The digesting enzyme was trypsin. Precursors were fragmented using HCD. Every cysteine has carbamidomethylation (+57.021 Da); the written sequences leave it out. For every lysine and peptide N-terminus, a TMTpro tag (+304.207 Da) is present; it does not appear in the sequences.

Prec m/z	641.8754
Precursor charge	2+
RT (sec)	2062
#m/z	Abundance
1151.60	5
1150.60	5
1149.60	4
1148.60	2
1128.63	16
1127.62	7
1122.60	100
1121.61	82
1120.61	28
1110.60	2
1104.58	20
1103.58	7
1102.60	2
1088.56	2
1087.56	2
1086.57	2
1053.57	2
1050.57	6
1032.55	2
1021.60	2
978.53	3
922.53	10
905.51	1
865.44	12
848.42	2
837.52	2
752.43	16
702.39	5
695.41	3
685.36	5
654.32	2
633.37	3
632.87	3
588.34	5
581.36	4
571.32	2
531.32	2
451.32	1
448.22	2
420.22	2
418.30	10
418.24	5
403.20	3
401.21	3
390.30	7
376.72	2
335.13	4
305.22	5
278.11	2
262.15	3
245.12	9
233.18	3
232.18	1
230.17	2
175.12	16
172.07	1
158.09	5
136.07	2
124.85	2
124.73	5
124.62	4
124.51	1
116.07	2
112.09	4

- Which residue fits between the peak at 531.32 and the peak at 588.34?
  Subtraction gives 57.02, which matches the residue mass of glycine (G) (57.02).

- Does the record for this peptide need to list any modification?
  Negative.

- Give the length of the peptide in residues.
  It has 9 residues.

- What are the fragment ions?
  175.12 → y1
262.15 → y2
418.24 → y4
531.32 → y5
588.34 → y6
702.39 → y7
418.30 → b1
581.36 → b2
695.41 → b3
752.43 → b4
922.53 → b6
1021.60 → b7
158.09 → y1-NH3
245.12 → y2-NH3
401.21 → y4-NH3
571.32 → y6-NH3
685.36 → y7-NH3
848.42 → y8-NH3
905.51 → b6-NH3
390.30 → a1
632.87 → p-H2O^2+
633.37 → p-NH3^2+
335.13 → internal YNG
448.22 → internal YNGI
112.09 → immonium R-NH3
136.07 → immonium Y
305.22 → tag ion

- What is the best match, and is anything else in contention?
  IYNGIGVSR - high

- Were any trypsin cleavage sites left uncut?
  Missed sites: 0.

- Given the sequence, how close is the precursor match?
  That is an error of -0.3 ppm, since the calculated m/z is 641.8756.